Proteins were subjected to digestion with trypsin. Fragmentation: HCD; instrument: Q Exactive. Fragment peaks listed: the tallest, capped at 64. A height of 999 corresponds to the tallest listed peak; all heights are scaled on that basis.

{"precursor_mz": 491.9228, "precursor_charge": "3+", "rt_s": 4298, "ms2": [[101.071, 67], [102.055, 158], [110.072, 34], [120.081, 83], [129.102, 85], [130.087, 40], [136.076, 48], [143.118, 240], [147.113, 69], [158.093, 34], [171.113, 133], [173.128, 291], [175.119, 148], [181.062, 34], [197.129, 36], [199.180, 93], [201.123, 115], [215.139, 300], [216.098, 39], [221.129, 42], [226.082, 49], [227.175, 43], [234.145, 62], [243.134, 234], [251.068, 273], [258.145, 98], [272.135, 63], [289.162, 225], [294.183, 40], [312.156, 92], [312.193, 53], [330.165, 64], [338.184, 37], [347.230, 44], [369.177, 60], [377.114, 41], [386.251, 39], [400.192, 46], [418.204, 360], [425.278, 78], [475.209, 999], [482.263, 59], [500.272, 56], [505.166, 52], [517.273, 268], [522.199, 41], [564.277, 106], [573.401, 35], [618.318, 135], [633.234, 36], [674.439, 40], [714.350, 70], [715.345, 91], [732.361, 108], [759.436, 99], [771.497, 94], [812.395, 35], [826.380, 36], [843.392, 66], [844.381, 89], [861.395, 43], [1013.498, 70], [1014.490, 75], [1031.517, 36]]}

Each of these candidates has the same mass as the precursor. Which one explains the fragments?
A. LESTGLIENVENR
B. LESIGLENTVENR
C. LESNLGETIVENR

B, namely LESIGLENTVENR.

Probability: 99%
Annotated peaks: 175.119 [y1], 289.162 [y2], 418.204 [y3], 517.273 [y4], 618.318 [y5], 732.361 [y6], 1031.517 [y9], 243.134 [b2], 330.165 [b3], 500.272 [b5], 158.093 [y1-NH3], 272.135 [y2-NH3], 400.192 [y3-H2O], 714.350 [y6-H2O], 843.392 [y7-H2O], 844.381 [y7-NH3], 1013.498 [y9-H2O], 1014.490 [y9-NH3], 312.156 [b3-H2O], 482.263 [b5-H2O], 215.139 [a2], 143.118 [internal IG-CO], 171.113 [internal IG], 173.128 [internal SI-CO], 201.123 [internal SI], 216.098 [internal NT], 258.145 [internal SIG], 102.055 [immonium E]
Probable second peptide in the scan: DNM(+15.99)QQAPTLLISK, 3+, precursor 492.26. Ions: 147.113 [y1], 234.145 [y2], 347.230 [y3], 377.114 [b3], 573.401 [y5], 771.497 [y7]